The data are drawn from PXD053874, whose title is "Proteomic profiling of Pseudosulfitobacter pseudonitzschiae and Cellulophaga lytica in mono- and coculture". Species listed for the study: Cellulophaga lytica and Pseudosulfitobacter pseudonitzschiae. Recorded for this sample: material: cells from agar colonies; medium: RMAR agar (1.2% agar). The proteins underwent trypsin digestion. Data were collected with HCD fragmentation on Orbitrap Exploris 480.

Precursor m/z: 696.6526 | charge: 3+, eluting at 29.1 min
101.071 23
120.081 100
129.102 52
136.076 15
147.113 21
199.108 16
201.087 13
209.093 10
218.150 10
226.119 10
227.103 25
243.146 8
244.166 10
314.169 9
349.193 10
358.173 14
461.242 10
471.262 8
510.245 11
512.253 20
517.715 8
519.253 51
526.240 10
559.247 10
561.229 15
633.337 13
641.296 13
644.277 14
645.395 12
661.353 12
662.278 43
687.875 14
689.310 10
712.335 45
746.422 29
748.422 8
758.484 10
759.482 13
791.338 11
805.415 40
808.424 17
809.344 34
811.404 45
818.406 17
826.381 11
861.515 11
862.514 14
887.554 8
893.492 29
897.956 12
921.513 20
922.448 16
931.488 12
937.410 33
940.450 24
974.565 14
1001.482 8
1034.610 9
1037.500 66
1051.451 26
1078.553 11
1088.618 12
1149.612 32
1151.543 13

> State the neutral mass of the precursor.
M = (m/z − 1.00728) × 3 = 2086.936 Da.

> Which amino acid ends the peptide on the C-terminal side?
Lysine (K).

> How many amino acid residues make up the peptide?
The peptide has 18 residues.

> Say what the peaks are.
147.113	y1 +K
218.150	y2 +A
349.193	y3 +M
512.253	y4 +Y
641.296	y5 +E
712.335	y6 +A
811.404	y7 +V
940.450	y8 +E
1037.500	y9 +P
519.253	y9²⁺
1151.543	y10 +N
561.229	b5
662.278	b6 +T
809.344	b7 +F
937.410	b8 +Q
1051.451	b9 +N
129.102	y1-H2O
922.448	y8-H2O
510.245	y9-H2O²⁺
644.277	b6-H2O
791.338	b7-H2O
517.715	b9-NH3²⁺
199.108	internal PE-CO
201.087	internal AE
209.093	internal PE-H2O
227.103	internal PE
101.071	imm Q
120.081	imm F
136.076	imm Y

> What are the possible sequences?
KMDADTFQNPEVAEYMAK
Probability correct: 0.99

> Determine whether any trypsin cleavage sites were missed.
Missed after K1; count 1.

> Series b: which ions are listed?
b5, b6, b7, b8 and b9.

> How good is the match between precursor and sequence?
The error is +1.0 ppm relative to the theoretical m/z of 696.6519.

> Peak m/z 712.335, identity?
The ion y6 gives the peak at m/z 712.335; it corresponds to the last 6 residues (AEYMAK), charge 1+.